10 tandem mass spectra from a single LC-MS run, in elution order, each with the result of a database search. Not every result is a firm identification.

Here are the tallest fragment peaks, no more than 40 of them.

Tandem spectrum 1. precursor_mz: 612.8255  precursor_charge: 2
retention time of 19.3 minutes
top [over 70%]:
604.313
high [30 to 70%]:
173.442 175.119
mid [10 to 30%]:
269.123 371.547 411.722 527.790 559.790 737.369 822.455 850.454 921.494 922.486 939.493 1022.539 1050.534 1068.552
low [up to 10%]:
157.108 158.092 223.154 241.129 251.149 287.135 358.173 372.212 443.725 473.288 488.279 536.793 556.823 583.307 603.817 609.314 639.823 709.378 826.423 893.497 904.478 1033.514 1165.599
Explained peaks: y1 +R = 175.119, y4 +LAE = 488.279, y8 = 826.423, y9 +I = 939.493, y10 +E = 1068.552, b5 = 609.314, b7 +GA = 737.369, b8 +L = 850.454, b9 +A = 921.494, b10 +E = 1050.534, y1-H2O = 157.108, y1-NH3 = 158.092, y2-NH3 = 287.135, y3-NH3 = 358.173, y9-NH3 = 922.486, b2-NH3 = 269.123, b9-NH3 = 904.478, b10-NH3 = 1033.514, a7 = 709.378, a8 = 822.455, a9 = 893.497, a10 = 1022.539, precursor-H2O²⁺ = 603.817, precursor-NH3²⁺ = 604.313
Candidate peptides:
  REIGH(ox)GALAER [0.75]

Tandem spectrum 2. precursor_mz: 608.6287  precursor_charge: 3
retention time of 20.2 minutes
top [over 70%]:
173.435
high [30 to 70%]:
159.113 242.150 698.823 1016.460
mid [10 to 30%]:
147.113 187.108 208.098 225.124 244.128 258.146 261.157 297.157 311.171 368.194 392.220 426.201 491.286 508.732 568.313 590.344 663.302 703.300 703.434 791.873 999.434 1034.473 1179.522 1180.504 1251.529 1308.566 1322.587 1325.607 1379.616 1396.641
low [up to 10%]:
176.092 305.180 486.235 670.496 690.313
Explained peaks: y1 +K = 147.113, y2 +N = 261.157, y8 = 1034.473, y11 +GAY = 1325.607, y11²⁺ = 663.302, y12 +A = 1396.641, y12²⁺ = 698.823, y14²⁺ +SV = 791.873, b2 +LQ = 242.150, y2-NH3 = 244.128, y4-H2O = 486.235, y8-H2O = 1016.460, y8-H2O²⁺ = 508.732, y9-H2O = 1179.522, y9-NH3 = 1180.504, y10-NH3 = 1251.529, y11-NH3 = 1308.566, y12-NH3 = 1379.616, y12-NH3²⁺ = 690.313, b2-NH3 = 225.124, b3-H2O = 311.171, internal SV-CO = 159.113, internal SV = 187.108, internal SVA = 258.146
Candidate peptides:
  LQSVAGAYW(ox)RGDENNK [0.35]

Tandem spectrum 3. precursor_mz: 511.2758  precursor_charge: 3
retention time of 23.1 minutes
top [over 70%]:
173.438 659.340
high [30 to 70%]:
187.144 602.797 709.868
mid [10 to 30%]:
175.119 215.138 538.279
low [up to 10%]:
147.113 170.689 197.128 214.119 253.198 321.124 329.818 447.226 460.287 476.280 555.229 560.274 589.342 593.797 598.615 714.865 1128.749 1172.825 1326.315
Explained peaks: y1 +R = 175.119, y4 +IAT = 460.287, y9²⁺ = 538.279, y10²⁺ +E = 602.797, y11²⁺ +L = 659.340, y12²⁺ +T = 709.868, b2 +LT = 215.138, y10-H2O²⁺ = 593.797, b2-H2O = 197.128, a2 = 187.144
Candidate peptides:
  LTLETNRN(deam)EIATR [0.55]
  LTLETN(deam)RNEIATR [0.45]
Protein: Transcription termination factor Rho (rho, Q180Y6)

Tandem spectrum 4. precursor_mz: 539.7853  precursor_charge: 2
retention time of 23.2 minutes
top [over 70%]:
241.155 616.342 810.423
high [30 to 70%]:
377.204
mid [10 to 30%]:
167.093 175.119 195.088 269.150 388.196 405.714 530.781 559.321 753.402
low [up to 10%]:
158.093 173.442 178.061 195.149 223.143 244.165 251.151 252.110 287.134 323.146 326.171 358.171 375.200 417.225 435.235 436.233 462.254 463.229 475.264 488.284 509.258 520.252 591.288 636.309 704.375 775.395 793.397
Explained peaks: y1 +R = 175.119, y3 +AE = 375.200, y4 +L = 488.284, y5 +A = 559.321, y6 +G = 616.342, y7 +H = 753.402, y7²⁺ = 377.204, y8 +G = 810.423, y8²⁺ = 405.714, y9²⁺ +I = 462.254, b2 +(+26)-EI = 269.150, b3 +G = 326.171, b4 +H = 463.229, b5 +G = 520.252, b6 +A = 591.288, b7 +L = 704.375, y1-NH3 = 158.093, y2-NH3 = 287.134, y3-NH3 = 358.171, y8-NH3 = 793.397, a2 = 241.155, a4 = 435.235, precursor-H2O²⁺ = 530.781, internal GH-CO = 167.093, internal GH = 195.088, internal GHG = 252.110, internal GHGA = 323.146
Candidate peptides:
  (+26)-EIGHGALAER [0.85]
Theoretical neutral mass: 1077.5567 Da | Protein: Polyribonucleotide nucleotidyltransferase (pnp, Q18BI4)

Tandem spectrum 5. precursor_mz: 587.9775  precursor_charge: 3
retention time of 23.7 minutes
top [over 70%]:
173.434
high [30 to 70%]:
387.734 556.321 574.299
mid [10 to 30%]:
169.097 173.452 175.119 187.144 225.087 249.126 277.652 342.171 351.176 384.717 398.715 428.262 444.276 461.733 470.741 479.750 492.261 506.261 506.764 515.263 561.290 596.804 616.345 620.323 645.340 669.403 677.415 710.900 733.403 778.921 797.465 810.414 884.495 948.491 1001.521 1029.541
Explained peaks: y1 +R = 175.119, y4 +GLM(ox) = 492.261, y5 +Q = 620.323, y6 +L = 733.403, y9 +SGA = 948.491, b5²⁺ = 351.176, b8²⁺ +LSG = 479.750, b9 +A = 1029.541, b9²⁺ = 515.263, y4-CH4SO = 428.262, y5-CH4SO = 556.321, y6-CH4SO = 669.403, y8-CH4SO = 797.465, y9-CH4SO = 884.495, b4-H2O²⁺ = 277.652, b5-H2O²⁺ = 342.171, b6-H2O²⁺ = 398.715, b8-H2O²⁺ = 470.741, b9-H2O²⁺ = 506.261, a9 = 1001.521, b9-H2O²⁺+i = 506.764
Candidate peptides:
  (ac)-VHRHELSGALQGLM(ox)R [0.80]

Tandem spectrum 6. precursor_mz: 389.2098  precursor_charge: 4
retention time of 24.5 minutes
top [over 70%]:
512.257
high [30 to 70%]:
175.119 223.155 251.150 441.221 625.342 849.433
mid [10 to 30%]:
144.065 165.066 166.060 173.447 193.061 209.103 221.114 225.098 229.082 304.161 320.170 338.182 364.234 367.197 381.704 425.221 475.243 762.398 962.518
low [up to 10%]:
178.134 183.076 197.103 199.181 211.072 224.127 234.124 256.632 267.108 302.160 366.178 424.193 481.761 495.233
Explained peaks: y1 +R = 175.119, y2 +E = 304.161, y3 +H = 441.221, y3²⁺ = 221.114, y4 +A = 512.257, y4²⁺ = 256.632, y5 +I = 625.342, y6 +H = 762.398, y6²⁺ = 381.704, y7 +S = 849.433, y7²⁺ = 425.221, y8 +I = 962.518, y8²⁺ = 481.761, y9³⁺ +H = 367.197, b2 +(ac)-EG = 229.082, y3-NH3 = 424.193, y4-NH3 = 495.233, b2-H2O = 211.072, a1 = 144.065, internal SH-CO = 197.103, internal AH = 209.103, internal LH-CO = 223.155, internal SH = 225.098, internal LH = 251.150, internal HE = 267.108, internal HIS-H2O = 320.170, internal HIS = 338.182, internal LLH = 364.234, internal HISH = 475.243
Candidate peptides:
  (ac)-EGLLHISHIAHER [0.85]
Molecular formula: C68H108N22O20 | Theoretical neutral mass: 1552.8110 Da | Protein: Polyribonucleotide nucleotidyltransferase (pnp, Q18BI4)

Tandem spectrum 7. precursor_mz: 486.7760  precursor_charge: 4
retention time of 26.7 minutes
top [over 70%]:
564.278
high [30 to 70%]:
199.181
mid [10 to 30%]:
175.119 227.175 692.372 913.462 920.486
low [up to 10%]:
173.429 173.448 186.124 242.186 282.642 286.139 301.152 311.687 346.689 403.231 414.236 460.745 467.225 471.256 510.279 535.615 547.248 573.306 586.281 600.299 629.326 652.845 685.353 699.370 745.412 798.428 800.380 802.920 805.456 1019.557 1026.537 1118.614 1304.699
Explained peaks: y1 +R = 175.119, y3 +YE = 467.225, y4 +P = 564.278, y4²⁺ = 282.642, y5 +K = 692.372, y5²⁺ = 346.689, y6 +I = 805.456, y6²⁺ = 403.231, y7 +D = 920.486, y7²⁺ = 460.745, y8 +V = 1019.557, y8²⁺ = 510.279, y9 +V = 1118.614, y11 +GE = 1304.699, y11²⁺ = 652.845, y13²⁺ +GK = 745.412, y14²⁺ +N(deam) = 802.920, y14³⁺ = 535.615, y15³⁺ +L = 573.306, b2 +II = 227.175, y4-NH3 = 547.248, a2 = 199.181, internal GK = 186.124, internal IK = 242.186, internal LN(deam)G = 286.139, internal N(deam)GK = 301.152, internal LN(deam)GK = 414.236
Candidate peptides:
  IILN(deam)GKGEVVDIKPYER [0.98]
Molecular formula: C88H146N22O27 | Theoretical neutral mass: 1943.0728 Da | Protein: Ribonuclease R (rnr, Q185A2)

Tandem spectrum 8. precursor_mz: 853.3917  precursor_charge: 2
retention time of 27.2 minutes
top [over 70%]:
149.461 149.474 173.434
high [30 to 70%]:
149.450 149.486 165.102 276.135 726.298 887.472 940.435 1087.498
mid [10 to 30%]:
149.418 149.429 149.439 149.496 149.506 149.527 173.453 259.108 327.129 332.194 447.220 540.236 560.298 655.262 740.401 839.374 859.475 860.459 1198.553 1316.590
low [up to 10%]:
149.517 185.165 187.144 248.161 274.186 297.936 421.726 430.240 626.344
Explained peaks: y2 +TK = 248.161, y4 +M(diox)E = 540.236, y5 +D = 655.262, y6 +A = 726.298, y7 +I = 839.374, y8 +T = 940.435, y9 +F = 1087.498, y11 +TQ = 1316.590, b2 +FQ = 276.135, b2-NH3 = 259.108
Candidate peptides:
  FQNTQFTIADM(diox)ETK [0.90]
Molecular formula: C73H112N18O27S | Theoretical neutral mass: 1704.7665 Da | Protein: Acyl-CoA dehydrogenase, short-chain specific (acdB, Q188I5)

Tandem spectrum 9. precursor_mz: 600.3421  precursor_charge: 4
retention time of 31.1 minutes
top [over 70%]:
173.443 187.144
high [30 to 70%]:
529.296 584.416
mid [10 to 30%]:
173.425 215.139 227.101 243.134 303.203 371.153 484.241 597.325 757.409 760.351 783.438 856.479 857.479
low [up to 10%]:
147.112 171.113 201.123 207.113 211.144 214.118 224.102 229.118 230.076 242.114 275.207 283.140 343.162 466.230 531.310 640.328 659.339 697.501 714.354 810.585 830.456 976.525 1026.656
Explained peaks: y1 +K = 147.112, y2 +K = 275.207, y5 +PIV = 584.416, y6 +L = 697.501, y7 +I = 810.585, y9 +ES = 1026.656, b2 +TI = 215.139, b6-H2O = 597.325, a2 = 187.144
Candidate peptides:
  TIVN(deam)SVNGKEESLESILPIVKK [0.45]
  TIVNSVN(deam)GKEESLESILPIVKK [0.40]
Protein: Methionine synthase (CD630_35960, Q181J6)

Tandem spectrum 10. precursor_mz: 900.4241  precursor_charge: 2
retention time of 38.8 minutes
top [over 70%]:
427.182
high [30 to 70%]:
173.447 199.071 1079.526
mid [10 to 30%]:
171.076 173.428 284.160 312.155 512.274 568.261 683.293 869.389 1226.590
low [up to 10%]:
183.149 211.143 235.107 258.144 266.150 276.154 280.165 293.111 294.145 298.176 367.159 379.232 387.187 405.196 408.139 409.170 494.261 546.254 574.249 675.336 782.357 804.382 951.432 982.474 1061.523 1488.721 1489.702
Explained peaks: y2 +EK = 276.154, y3 +E = 405.196, y4 +Y = 568.261, y5 +D = 683.293, y6 +V = 782.357, y7 +S = 869.389, y8 +L = 982.474, y9 +P = 1079.526, y10 +F = 1226.590, b2 +(+26)-DG = 199.071, b3 +I = 312.155, b4 +D = 427.182, b5 +F = 574.249, y2-H2O = 258.144, y3-H2O = 387.187, y9-H2O = 1061.523, b3-H2O = 294.145, b4-H2O = 409.170, a2 = 171.076, a3 = 284.160, a5 = 546.254, internal PL-CO = 183.149, internal PL = 211.143, internal PLS-H2O = 280.165, internal YE = 293.111, internal PLS = 298.176, internal DYE = 408.139, internal PLSVD = 512.274, internal PLSVDY = 675.336
Candidate peptides:
  (+26)-DGIDFFPLSVDYEEK [0.90]
Theoretical neutral mass: 1798.8301 Da | Protein: Polyribonucleotide nucleotidyltransferase (pnp, Q18BI4)

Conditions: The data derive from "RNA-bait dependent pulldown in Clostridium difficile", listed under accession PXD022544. Species: Clostridioides difficile 630. Sample details: strain: 630; material: cell lysate; extract: RNA-bait pull-down eluate (streptavidin beads). Digestion protease: trypsin. The mass spectrometer used was Orbitrap Fusion, with HCD as the fragmentation method.